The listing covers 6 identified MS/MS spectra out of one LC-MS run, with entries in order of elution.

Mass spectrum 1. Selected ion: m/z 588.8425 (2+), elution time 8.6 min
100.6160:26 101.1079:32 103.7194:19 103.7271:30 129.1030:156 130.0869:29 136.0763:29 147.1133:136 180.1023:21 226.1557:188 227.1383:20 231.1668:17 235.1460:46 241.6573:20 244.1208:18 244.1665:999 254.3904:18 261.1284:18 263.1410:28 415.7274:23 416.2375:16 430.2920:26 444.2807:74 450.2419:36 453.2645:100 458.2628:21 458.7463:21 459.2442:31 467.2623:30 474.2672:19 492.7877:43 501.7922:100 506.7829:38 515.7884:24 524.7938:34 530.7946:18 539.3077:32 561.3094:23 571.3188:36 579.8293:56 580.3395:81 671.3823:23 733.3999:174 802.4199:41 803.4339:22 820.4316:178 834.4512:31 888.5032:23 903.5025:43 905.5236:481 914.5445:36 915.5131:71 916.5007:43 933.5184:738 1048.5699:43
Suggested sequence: VYARKDSIPK
Confidence: 0.99
Alternatives: none close
Assigned peaks:
ion	m/z
y2	244.1665
b8	933.5184
a8	905.5236
y2-H2O	226.1557
b7	820.4316
b6	733.3999
y1-H2O	129.1030
y1	147.1133
y4	444.2807
b8-H2O	915.5131
a2	235.1460
b7-H2O	802.4199
b9-H2O(2+)	506.7829
y8	914.5445
y9(2+)	539.3077
imm(K)	101.1079
b8(2+)	467.2623
y1-NH3	130.0869
imm(Y)	136.0763
b2	263.1410
b9(2+)	515.7884
b8-NH3(2+)	458.7463
y2-NH3	227.1383
y9-NH3(2+)	530.7946

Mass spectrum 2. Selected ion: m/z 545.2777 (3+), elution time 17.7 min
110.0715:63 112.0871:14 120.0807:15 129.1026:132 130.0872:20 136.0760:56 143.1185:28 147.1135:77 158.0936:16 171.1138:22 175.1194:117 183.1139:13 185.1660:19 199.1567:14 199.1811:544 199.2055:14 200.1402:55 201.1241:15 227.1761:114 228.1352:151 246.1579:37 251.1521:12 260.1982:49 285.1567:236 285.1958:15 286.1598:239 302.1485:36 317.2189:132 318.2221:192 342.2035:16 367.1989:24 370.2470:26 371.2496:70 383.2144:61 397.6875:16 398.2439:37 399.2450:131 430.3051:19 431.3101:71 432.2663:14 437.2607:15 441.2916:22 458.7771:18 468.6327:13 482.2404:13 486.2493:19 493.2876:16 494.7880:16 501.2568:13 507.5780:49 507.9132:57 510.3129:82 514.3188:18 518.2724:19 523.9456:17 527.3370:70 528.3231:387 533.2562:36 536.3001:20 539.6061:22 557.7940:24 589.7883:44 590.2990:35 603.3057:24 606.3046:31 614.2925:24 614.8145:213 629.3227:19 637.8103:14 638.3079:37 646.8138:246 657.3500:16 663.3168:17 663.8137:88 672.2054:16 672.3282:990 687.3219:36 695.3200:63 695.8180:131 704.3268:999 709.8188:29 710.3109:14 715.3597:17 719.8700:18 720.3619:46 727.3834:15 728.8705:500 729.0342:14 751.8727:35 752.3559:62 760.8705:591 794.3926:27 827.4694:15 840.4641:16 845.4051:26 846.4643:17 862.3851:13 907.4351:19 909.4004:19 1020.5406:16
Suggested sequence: LLDNLRDTM(+15.99)YHAR
Confidence: 0.99
Alternatives: none close
Assigned peaks:
ion	m/z
y11(2+)	704.3268
y11-CH4SO(2+)	672.3282
y12(2+)	760.8705
a2	199.1811
y12-CH4SO(2+)	728.8705
y10(2+)	646.8138
y10-CH4SO(2+)	614.8145
y11-NH3(2+)	695.8180
y1	175.1194
b2	227.1761
y11-H2O(2+)	695.3200
imm(H)	110.0715
y12-NH3(2+)	752.3559
y3	383.2144
imm(Y)	136.0760
y9(2+)	589.7883
y2	246.1579
y10-NH3(2+)	638.3079
y8(2+)	533.2562
y12-H2O(2+)	751.8727
y9-CH4SO(2+)	557.7940
precursor-NH3(3+)	539.6061
y7	909.4004
precursor-CH4SO(3+)	523.9456
b7	840.4641
y1-NH3	158.0936
b3	342.2035
y6(2+)	397.6875
imm(R-NH3)	112.0871
y10-H2O(2+)	637.8103

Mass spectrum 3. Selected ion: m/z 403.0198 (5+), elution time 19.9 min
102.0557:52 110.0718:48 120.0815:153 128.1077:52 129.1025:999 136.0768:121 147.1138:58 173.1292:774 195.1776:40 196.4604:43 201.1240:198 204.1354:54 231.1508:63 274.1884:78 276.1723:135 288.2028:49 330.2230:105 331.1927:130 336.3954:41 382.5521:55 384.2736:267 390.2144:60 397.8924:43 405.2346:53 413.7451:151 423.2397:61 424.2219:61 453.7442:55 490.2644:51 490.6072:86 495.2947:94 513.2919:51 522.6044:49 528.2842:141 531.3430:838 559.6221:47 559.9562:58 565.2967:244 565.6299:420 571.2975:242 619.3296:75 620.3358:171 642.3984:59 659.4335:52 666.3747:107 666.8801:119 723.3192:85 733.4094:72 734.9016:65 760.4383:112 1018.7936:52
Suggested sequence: SLVENHGGEVTKLEKWGK
Confidence: 0.99
Alternatives: none close
Assigned peaks:
ion	m/z
y1-H2O	129.1025
a2	173.1292
y15(3+)	571.2975
b2	201.1240
y14(3+)	528.2842
y12(2+) iso1	666.8801
y6	760.4383
y12(2+)	666.3747
y8(2+)	495.2947
y13(2+)	734.9016
y3	390.2144
y1	147.1138
y2	204.1354
imm(E)	102.0557
y13(3+)	490.2644
imm(H)	110.0718

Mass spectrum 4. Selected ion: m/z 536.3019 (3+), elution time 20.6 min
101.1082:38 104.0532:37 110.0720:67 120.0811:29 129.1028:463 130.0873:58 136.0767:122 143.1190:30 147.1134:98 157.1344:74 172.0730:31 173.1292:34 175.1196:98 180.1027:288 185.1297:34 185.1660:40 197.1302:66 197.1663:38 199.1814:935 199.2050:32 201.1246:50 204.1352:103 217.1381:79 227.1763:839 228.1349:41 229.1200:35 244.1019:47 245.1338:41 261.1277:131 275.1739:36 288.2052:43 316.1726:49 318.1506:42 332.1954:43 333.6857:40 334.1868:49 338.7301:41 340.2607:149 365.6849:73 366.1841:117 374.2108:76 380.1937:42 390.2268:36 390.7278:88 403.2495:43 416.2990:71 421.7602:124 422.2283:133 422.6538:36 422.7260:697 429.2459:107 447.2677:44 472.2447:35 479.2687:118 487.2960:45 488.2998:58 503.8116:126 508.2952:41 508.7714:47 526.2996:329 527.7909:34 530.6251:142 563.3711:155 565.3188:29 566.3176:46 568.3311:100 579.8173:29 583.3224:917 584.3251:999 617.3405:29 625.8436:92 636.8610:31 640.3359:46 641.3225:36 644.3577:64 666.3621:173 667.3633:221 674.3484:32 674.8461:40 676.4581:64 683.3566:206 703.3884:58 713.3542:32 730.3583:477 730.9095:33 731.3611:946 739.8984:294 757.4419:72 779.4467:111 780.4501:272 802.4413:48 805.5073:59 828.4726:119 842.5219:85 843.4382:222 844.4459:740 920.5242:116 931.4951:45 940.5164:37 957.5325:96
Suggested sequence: KLDDSKDELFKLR
Confidence: 0.90
Alternatives: none close
Assigned peaks:
ion	m/z
y12(2+)	739.8984
y11(2+)	683.3566
y4	563.3711
precursor-NH3(3+)	530.6251
y7	920.5242
y9(2+)	568.3311
y1	175.1196
y10(2+)	625.8436
y3	416.2990
y5	676.4581
y6	805.5073
y6(2+)	403.2495
y2	288.2052
y5(2+)	338.7301
y11-NH3(2+)	674.8461
a1	101.1082
b4	472.2447
y11-H2O(2+)	674.3484
imm(F)	120.0811
Likely also present: LLIM(+15.99)GPPGAGK, charge 2, m/z 535.31; its peaks: y1 147.1134, y2 204.1352, b2 227.1763, y3 275.1739, y4 332.1954, b3 340.2607, y5 429.2459, b4 487.2960, y6 526.2996, y7 583.3224, y8 730.3583, y9 843.4382

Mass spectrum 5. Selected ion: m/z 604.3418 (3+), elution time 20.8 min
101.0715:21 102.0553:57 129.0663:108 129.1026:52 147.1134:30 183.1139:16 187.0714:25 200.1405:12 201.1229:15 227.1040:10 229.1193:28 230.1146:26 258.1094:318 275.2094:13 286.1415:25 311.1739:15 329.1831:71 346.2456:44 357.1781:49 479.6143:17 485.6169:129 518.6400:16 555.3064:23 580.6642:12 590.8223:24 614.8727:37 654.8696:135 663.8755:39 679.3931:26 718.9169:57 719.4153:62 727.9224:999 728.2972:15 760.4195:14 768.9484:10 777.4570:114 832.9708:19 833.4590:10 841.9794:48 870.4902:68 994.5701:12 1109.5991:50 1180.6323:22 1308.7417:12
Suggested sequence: AGEVPEAIRKGIEDAKK
Confidence: 0.99
Alternatives: none close
Assigned peaks:
ion	m/z
y13(2+)	727.9224
b3	258.1094
y14(2+)	777.4570
b2	129.0663
a4	329.1831
y16(2+)	870.4902
y13-NH3(2+)	719.4153
imm(E)	102.0553
y13-H2O(2+)	718.9169
y1-H2O	129.1026
b4	357.1781
y15(2+)	841.9794
y3	346.2456
y11(2+)	614.8727
y1	147.1134
int. EV	229.1193
a3	230.1146
y12(2+)	679.3931
int. GEV	286.1415
int. GE	187.0714
a2	101.0715
y15-H2O(2+)	832.9708
y14(3+)	518.6400
int. EV-CO	201.1229
y7	760.4195
y2	275.2094
int. AK	200.1405
y16(3+)	580.6642
int. PE	227.1040
y15-NH3(2+)	833.4590
y14-NH3(2+)	768.9484

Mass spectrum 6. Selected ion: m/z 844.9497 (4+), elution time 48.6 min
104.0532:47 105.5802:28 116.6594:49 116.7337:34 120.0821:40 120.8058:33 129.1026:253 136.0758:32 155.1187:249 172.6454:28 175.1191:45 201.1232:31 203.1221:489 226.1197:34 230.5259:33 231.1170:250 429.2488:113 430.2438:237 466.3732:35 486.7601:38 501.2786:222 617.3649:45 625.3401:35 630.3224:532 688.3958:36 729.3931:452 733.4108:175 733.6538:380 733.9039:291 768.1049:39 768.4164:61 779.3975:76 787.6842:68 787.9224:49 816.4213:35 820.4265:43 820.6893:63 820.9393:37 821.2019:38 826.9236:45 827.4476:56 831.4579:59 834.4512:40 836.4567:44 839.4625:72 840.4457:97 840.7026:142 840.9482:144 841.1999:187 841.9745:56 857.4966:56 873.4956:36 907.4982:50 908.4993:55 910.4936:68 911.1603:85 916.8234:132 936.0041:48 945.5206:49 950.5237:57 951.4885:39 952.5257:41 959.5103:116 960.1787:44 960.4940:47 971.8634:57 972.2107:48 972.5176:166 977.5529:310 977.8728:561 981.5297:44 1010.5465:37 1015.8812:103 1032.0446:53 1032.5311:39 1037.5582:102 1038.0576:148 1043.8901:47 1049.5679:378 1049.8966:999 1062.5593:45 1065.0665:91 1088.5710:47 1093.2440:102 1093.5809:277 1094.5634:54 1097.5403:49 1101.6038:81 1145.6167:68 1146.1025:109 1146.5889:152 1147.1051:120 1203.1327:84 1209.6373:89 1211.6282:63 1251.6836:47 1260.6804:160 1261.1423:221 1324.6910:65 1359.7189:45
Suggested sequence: VMTDPIADFLTRIRNANTVYLDKVEAPASR
Confidence: 0.90
Alternatives: none close
Assigned peaks:
ion	m/z
y28(3+) iso1	1049.8966
y6	630.3224
a2	203.1221
y7	729.3931
y28(3+)	1049.5679
y26(3+)	977.5529
y29(3+) iso1	1093.5809
b2	231.1170
y4	430.2438
y5	501.2786
precursor-NH3(4+) iso2	841.1999
y9	972.5176
b20(2+)	1146.5889
precursor-NH3(4+) iso1	840.9482
precursor-NH3(4+)	840.7026
b25(3+)	959.5103
y8(2+)	429.2488
y27(3+)	1015.8812
y29(3+)	1093.2440
precursor-H2O(4+)	840.4457
b19(2+)	1065.0665
b21(2+)	1203.1327
b23(2+)	1324.6910
y8	857.4966
y24(3+)	907.4982
imm(M)	104.0532
y1	175.1191
imm(F)	120.0821
y9(2+)	486.7601
imm(Y)	136.0758

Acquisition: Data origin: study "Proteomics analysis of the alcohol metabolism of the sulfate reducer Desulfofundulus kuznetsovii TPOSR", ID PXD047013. Organism(s): Desulfofundulus sp. TPOSR. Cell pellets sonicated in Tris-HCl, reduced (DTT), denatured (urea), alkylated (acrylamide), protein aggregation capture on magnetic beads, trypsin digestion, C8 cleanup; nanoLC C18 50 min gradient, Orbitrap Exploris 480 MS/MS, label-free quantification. Recorded for this sample: strain: TPOSR (DSM 110707); genome: GCF_011393055.1; material: cells; treatment: lactate (20 mM) as electron donor; time: mid-exponential phase. Digestion was done with trypsin. Acquired on Orbitrap Exploris 480 with HCD.